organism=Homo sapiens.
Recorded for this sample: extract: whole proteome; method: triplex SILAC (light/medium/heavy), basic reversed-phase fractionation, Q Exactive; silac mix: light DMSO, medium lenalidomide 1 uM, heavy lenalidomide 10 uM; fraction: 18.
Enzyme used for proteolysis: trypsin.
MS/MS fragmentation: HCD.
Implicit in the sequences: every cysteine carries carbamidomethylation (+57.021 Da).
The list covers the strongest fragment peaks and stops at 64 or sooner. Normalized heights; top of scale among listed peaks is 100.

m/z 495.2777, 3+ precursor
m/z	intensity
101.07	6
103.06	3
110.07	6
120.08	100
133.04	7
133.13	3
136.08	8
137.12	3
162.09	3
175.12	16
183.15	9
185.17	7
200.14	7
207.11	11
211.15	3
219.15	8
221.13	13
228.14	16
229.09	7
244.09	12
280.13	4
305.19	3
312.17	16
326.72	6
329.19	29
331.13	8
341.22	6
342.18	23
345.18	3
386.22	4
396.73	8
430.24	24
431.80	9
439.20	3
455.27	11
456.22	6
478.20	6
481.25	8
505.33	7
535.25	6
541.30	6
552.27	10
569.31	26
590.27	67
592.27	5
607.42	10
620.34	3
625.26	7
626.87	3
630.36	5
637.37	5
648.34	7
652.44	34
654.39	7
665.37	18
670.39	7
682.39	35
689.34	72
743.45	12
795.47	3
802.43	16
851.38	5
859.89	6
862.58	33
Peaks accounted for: {"y(1) +R": 175.12, "y(3) +PG": 329.19, "y(4) +T": 430.24, "y(5) +C": 590.27, "y(6) +V": 689.34, "y(6)^2": 345.18, "y(7) +L": 802.43, "b(2) +IN": 228.14, "b(3) +N": 342.18, "b(4) +I": 455.27, "b(5) +N": 569.31, "b(6) +I": 682.39, "y(3)-NH3": 312.17, "y(4)-NH3^2": 207.11, "b(6)-NH3": 665.37, "a(2)": 200.14, "int NN": 229.09, "int INI": 341.22, "int NNIN": 456.22, "immonium C(cam)": 133.04}
Candidate: INNINILVCTPGR (almost certain)
Mods: only the fixed ones; Theoretical neutral mass: 1482.7977 Da; Precursor mass error: +9.1 ppm; Share of listed intensity explained: 50%; Backbone bonds with an ion: 10 of 12; Protein: Probable ATP-dependent RNA helicase DDX10 (DDX10, Q13206); Taxon: Homo sapiens; Measured neutral mass: 1482.811 Da; Residues whose order the peaks leave open: I1-N2, P11-G12